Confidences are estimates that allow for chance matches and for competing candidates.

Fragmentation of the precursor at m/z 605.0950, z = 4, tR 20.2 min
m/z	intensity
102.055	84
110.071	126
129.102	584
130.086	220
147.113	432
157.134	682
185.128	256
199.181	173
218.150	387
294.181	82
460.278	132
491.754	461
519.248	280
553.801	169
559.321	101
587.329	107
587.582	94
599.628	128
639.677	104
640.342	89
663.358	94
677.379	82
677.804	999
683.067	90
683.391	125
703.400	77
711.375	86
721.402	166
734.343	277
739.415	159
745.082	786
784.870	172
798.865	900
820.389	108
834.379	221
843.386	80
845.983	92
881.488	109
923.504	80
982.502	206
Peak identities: 147.113 (y1) | 640.342 (y6) | 711.375 (y7) | 881.488 (y9) | 553.801 (y11++) | 845.983 (y16++) | 683.067 (y19+++) | 721.402 (y20+++) | 745.082 (y21+++) | 185.128 (b2) | 677.379 (b19+++) | 129.102 (y1-H2O) | 130.086 (y1-NH3) | 157.134 (a2) | 110.071 (imm. H)
Candidate: ALADLDKTIKKNPQGLAHDAAVK
Estimated probability: 0.90
Alternative assignments: -
Modifications: none
Chemical formula: C106H181N31O33
Monoisotopic mass: 2416.3438 Da
Precursor mass error: +2.9 ppm
Bonds covered: 10 of 22
Taxon: Akkermansia muciniphila
Neutral mass: 2416.351 Da
Order not shown by the fragments: A1-L2, L5-K7, T8-N12, P13-Q14, G15-L16, H18-D19, A20-V22

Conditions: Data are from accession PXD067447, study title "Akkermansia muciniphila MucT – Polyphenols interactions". Sampled organism(s): Akkermansia muciniphila ATCC BAA-835. The sample: strain: MucT (ATCC BAA-835); material: cells; medium: basal medium; treatment: vehicle control; time: 21 h. The proteins had been digested by trypsin. Acquisition: HCD on Orbitrap Exploris 480.